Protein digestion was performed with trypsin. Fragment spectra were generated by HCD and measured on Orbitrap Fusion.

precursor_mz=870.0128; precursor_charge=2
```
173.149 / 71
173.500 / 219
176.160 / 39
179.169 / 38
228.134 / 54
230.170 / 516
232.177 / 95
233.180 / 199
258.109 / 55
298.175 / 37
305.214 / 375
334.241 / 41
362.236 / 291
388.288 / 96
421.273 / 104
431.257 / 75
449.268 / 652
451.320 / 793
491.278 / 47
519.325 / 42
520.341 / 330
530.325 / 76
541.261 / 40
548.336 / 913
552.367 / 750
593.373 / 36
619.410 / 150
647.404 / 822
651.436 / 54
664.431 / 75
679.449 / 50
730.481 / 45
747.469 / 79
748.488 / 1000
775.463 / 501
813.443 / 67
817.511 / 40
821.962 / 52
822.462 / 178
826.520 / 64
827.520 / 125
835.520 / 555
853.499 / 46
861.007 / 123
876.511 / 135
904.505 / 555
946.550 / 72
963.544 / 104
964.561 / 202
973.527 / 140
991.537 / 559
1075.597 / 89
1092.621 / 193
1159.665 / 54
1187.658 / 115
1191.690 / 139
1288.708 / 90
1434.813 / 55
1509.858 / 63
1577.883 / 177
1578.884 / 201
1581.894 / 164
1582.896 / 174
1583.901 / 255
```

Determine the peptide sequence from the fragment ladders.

The precursor at m/z 870.0128, charge 2+, has a neutral mass of 1738.011 Da.

Beginning at water plus a proton (19.018), read the y ions from the C-terminus:
y1 451.320: +432.302 = K(+304.21)
y2 552.367: +101.047 = T
y3 651.436: +99.069 = V
y4 748.488: +97.052 = P
y5 835.520: +87.032 = S
y6 964.561: +129.041 = E
y7 1092.621: +128.060 = Q
y8 1191.690: +99.069 = V
Remaining mass between the last y ion and MH+: 547.33 = a gap (could be R + S, after taking off the terminal +304.21, in either order)

We read the b series from the N-terminus, starting from a proton (1.007):
b1 362.236: +361.229 = G with the terminal +304.21
b2 449.268: +87.032 = S
b3 548.336: +99.068 = V
b4 647.404: +99.068 = V
b5 775.463: +128.059 = Q
b6 904.505: +129.042 = E
b7 991.537: +87.032 = S
b9 1187.658: +196.121 = a gap (could be P + V, in either order)
b10 1288.708: +101.050 = T
The whole peptide (MH+ - H2O) lies 432.30 above the last b ion, matching K(+304.21)

The peptide assignment is (tmtpro)-GSVVQESPVTK(tmtpro), for which the calculated mass is 1738.012 Da.

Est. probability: 0.99
Peak labels: 748.488 (y4), 548.336 (b3), 647.404 (b4), 451.320 (y1), 552.367 (y2), 449.268 (b2), 991.537 (b7), 904.505 (b6), 835.520 (y5), 775.463 (b5), 305.214 (intact tag), 520.341 (a3), 362.236 (b1), 964.561 (y6), 1092.621 (y7), 619.410 (a4), 973.527 (b7-18), 1191.690 (y8), 876.511 (a6), 861.007 (precursor-18(2+)), 1187.658 (b9), 963.544 (a7), 421.273 (a2), 1288.708 (b10), 1075.597 (y7-17), 747.469 (a5), 530.325 (b3-18), 431.257 (b2-18), 946.550 (y6-18), 258.109 (QE internal), 651.436 (y3), 228.134 (VQ internal), 1159.665 (a9), 730.481 (y4-18), 334.241 (a1), 817.511 (y5-18), 298.175 (PVT internal)